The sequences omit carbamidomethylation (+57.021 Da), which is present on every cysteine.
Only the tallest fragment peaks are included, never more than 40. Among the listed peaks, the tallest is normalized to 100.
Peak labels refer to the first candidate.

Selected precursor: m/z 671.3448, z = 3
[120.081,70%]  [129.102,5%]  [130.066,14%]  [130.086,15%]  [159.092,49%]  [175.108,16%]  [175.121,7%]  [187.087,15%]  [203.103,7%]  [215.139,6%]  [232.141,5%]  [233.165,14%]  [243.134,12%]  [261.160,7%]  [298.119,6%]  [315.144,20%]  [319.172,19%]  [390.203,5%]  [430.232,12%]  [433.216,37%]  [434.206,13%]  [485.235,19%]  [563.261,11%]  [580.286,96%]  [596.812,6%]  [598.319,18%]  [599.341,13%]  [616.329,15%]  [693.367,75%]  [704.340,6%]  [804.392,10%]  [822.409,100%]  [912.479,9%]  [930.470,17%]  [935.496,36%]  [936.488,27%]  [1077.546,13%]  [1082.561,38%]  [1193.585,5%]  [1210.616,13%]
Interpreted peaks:
120.081: imm F
159.092: imm W
175.108: a2
175.121: y1
203.103: b2
215.139: internal LE-CO
232.141: y2
233.165: internal FL-CO
243.134: internal LE
261.160: internal FL
315.144: internal WQ
319.172: y3
390.203: internal FLE
430.232: b5
433.216: y4
563.261: y5-NH3
580.286: y5
596.812: y10-H2O++
598.319: b7-H2O
616.329: b7
693.367: y6
804.392: y7-H2O
822.409: y7
930.470: b9
935.496: y8
1077.546: b10
1082.561: y9
1193.585: y10-NH3
1210.616: y10
Matches:
#1 TTGGLSVWQFLELFNSGR, 99%
Explained intensity: 84%
Protein match: Differentially expressed in FDCP 6 homolog (DEF6, Q9H4E7)
Residues: 175-192
Observed mass: 2011.013 Da
Residues the ladder does not order: G3-L5, S6-V7

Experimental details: Source species: Homo sapiens. The fragmentation method was HCD.